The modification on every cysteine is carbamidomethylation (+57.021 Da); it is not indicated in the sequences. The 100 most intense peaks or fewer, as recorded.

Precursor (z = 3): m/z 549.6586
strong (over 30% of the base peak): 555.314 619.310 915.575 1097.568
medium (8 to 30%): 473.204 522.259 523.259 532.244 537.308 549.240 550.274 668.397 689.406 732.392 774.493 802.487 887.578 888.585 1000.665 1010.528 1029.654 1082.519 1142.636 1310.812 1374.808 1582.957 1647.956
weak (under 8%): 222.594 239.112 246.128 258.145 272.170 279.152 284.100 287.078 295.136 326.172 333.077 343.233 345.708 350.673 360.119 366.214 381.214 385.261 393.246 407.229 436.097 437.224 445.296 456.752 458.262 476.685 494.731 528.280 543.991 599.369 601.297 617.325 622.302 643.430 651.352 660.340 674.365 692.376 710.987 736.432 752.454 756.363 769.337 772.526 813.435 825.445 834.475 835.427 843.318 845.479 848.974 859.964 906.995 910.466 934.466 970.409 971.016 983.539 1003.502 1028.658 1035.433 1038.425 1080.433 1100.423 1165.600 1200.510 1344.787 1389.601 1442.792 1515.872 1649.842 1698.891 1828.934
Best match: GSKIRFLILPDM[Oxidation]LK, 99%
Elemental formula: C76H131N19O19S; Precursor error: -3.0 ppm; Matched intensity: 49%; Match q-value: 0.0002; From protein: Small nuclear ribonucleoprotein Sm D3 (Snrpd3, P62320); Location: 65-78; Measured neutral mass: 1645.954 Da; Stretches of unproven order: G1-K3, I4-F6, M12-K14
Fragment assignments:
407.229: y3+
522.259: y4+
619.310: y5+
732.392: y6+
845.479: y7+
1374.808: y11+
689.406: b6+
802.487: b7+
915.575: b8+
1028.658: b9+
343.233: y3-CH4SO+
458.262: y4-CH4SO+
555.314: y5-CH4SO+
601.297: y5-H2O+
668.397: y6-CH4SO+
1310.812: y11-CH4SO+
774.493: a7+
887.578: a8+
1000.665: a9+
326.172: int(LPD)
360.119: int(PDM[Oxidation])
473.204: int(LPDM[Oxidation])
888.585: a8+ 13C

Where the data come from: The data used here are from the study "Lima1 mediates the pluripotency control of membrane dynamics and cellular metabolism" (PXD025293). The origin of the sample is Mus musculus. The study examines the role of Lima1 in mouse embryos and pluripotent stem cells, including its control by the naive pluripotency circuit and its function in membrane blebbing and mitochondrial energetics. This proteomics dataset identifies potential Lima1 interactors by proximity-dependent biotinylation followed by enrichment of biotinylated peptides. Sample conditions: treatment: proximity-dependent biotinylation of Lima1 interactors; extract: anti-biotin antibody enrichment of biotinylated peptides. Enzyme: trypsin. Mass spectrometer used: timsTOF Pro. The software merged each recognised isotope cluster into one peak at charge 1.